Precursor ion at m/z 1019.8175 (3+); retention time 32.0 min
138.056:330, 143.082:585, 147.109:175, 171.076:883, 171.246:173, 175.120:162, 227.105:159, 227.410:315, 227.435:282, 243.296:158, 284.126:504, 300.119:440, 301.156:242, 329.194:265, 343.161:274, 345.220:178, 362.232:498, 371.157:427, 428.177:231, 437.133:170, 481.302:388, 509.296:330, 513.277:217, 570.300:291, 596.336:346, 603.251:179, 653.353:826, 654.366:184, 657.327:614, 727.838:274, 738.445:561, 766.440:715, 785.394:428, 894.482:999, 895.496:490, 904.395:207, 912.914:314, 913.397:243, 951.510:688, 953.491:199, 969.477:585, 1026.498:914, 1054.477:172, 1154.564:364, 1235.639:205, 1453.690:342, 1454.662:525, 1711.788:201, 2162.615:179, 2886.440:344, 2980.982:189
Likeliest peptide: [+304.2054]-GFSGLQGP[+15.9949]P[+15.9949]GP[+15.9949]P[+15.9949]GSP[+15.9949]GEQGPSGASGP[+15.9949]AGPR
Assignment confidence: 65%
Lower-ranked matches: [+304.2054]-GFSGLQGP[+15.9949]P[+15.9949]GP[+15.9949]P[+15.9949]GSP[+15.9949]GEQGPSGASGPAGP[+15.9949]R (5%)
Measured neutral mass: 3056.431 Da
Peak labels, assuming the first: 143.082 [internal GP[+15.9949]-CO]; 171.076 [internal GP[+15.9949]]; 175.120 [y1]; 227.105 [internal P[+15.9949]P[+15.9949]]; 284.126 [internal GP[+15.9949]P[+15.9949]]; 300.119 [internal P[+15.9949]GE]; 329.194 [y3]; 362.232 [b1]; 371.157 [internal P[+15.9949]P[+15.9949]GS]; 428.177 [internal P[+15.9949]GEQ]; 481.302 [a2]; 509.296 [b2]; 513.277 [y5]; 570.300 [y6]; 596.336 [b3]; 653.353 [b4]; 657.327 [y7]; 738.445 [a5]; 766.440 [b5]; 785.394 [y9]; 894.482 [b6]; 951.510 [b7]; 969.477 [y11]; 1026.498 [y12]; 1154.564 [y13]; 1453.690 [y16]

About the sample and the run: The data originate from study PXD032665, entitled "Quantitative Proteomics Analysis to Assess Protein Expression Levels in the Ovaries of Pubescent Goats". The sample was sourced from Capra hircus. Sample conditions: strain: Anhui white goat; material: ovary; itraq mix: prepubertal and pubertal ovaries. The digest was prepared with trypsin. Instrument for these spectra: Q Exactive HF.